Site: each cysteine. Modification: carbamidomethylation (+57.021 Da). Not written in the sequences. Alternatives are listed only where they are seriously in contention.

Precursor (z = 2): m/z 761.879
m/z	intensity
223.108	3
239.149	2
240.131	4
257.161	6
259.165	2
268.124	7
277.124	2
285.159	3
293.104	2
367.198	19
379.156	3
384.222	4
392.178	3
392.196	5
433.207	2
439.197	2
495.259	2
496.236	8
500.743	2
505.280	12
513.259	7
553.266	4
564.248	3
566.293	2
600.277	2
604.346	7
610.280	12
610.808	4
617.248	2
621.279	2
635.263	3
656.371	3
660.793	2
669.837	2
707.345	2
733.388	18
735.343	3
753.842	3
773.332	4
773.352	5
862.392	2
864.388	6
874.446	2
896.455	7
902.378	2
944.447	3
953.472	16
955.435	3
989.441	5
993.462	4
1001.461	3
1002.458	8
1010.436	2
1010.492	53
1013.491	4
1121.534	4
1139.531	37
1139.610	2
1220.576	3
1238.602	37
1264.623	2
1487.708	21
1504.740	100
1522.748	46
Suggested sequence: no reliable match
Precursor neutral mass: 1521.743 Da

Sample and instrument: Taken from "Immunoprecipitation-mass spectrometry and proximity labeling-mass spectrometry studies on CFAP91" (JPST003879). Sampled organism(s): Mus musculus. The sample: method: nanoLC-MS/MS, timsTOF Pro. The protein sample was treated with trypsin for digestion.